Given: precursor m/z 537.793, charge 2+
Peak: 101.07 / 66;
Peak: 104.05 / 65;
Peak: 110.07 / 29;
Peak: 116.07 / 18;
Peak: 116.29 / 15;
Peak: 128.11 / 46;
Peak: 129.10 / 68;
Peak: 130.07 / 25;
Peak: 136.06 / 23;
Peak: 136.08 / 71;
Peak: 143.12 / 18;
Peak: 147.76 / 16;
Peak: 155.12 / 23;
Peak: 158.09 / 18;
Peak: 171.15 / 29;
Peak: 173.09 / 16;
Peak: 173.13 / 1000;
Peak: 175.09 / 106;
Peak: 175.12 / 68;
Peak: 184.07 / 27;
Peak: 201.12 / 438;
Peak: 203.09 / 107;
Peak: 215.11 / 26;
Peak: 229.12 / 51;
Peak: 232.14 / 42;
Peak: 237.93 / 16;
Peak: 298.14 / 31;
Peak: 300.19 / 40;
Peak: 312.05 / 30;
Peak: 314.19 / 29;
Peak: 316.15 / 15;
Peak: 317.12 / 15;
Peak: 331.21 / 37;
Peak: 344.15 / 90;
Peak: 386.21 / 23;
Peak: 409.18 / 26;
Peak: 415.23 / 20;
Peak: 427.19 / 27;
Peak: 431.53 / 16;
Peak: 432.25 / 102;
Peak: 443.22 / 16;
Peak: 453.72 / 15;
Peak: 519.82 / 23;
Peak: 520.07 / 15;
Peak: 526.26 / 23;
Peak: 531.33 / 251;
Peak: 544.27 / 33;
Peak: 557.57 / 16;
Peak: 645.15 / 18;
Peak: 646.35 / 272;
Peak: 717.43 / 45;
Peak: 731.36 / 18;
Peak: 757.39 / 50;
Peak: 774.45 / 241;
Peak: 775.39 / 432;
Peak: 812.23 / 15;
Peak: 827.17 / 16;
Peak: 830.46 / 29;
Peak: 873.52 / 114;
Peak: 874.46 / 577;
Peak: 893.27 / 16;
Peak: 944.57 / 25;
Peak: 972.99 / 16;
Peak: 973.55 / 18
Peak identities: 175.12 -> y1 +R; 232.14 -> y2 +G; 331.21 -> y3 +V; 432.25 -> y4 +T; 531.33 -> y5 +V; 646.35 -> y6 +D; 775.39 -> y7 +E; 874.46 -> y8 +V; 973.55 -> y9 +V; 201.12 -> b2 +TV; 300.19 -> b3 +V; 544.27 -> b5 +ED; 158.09 -> y1-NH3; 215.11 -> y2-NH3; 314.19 -> y3-NH3; 415.23 -> y4-NH3; 757.39 -> y7-H2O; 526.26 -> b5-H2O; 173.13 -> a2; 229.12 -> internal-VE; 298.14 -> internal-DVT-H2O; 316.15 -> internal-DVT; 344.15 -> internal-VED
Potential peptides: {"TVVEDVTVGR": "99%"}
Modifications: none
Monoisotopic mass: 1073.5717 Da
Matched intensity: 70%
Backbone bonds with an ion: 9 of 9
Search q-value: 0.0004
From protein: Zinc finger FYVE domain-containing protein 21 (ZFYVE21, Q9BQ24)
Position in protein: 202-211
Taxon: Homo sapiens
Observed mass: 1073.571 Da
Residues the ladder does not order: none

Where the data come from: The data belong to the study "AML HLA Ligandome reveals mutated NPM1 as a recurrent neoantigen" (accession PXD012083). The analysed material came from Homo sapiens. Digestion: none; peptides measured without protease treatment. The method of fragmentation was HCD.